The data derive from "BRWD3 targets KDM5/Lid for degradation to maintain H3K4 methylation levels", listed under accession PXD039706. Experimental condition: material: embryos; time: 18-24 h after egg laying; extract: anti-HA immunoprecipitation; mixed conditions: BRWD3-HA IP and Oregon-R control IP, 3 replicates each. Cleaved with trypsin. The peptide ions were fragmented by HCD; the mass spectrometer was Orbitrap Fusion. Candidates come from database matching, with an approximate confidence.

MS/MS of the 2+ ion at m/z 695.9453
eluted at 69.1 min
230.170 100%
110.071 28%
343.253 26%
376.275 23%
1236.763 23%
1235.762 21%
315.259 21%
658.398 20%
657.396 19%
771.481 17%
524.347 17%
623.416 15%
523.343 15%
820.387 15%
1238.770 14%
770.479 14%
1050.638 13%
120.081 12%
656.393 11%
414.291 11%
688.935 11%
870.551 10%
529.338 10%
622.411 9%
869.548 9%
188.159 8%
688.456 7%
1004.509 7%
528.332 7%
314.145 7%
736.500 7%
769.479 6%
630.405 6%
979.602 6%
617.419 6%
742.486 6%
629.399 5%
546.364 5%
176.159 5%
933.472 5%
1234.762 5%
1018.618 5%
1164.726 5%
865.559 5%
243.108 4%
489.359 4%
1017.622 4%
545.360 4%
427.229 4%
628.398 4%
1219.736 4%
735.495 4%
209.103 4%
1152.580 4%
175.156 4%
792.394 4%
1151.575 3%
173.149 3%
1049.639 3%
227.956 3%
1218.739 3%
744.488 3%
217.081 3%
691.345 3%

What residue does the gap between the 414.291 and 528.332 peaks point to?
Peak-to-peak difference 114.041; matches asparagine (N), residue mass 114.043.

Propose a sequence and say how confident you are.
1. (+229.16)-IANQIVFK(+229.16), probability 0.99

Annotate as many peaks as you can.
immonium F	120.081
intact tag	230.170
internal-ANQ	314.145
a1	315.259
b1	343.253
y1	376.275
b2	414.291
internal-ANQI	427.229
y2	523.343
b3	528.332
y3	622.411
a4	628.398
b4	656.393
y4	735.495
b5	769.479

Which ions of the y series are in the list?
y1, y2, y3 and y4.

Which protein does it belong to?
Small ribosomal subunit protein eS19A (RpS19a, P39018), residues 134 to 141.

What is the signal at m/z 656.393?
The peak at m/z 656.393 is b4: the first 4 residues (IANQ), charge 1+.

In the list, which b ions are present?
b1, b2, b3, b4 and b5.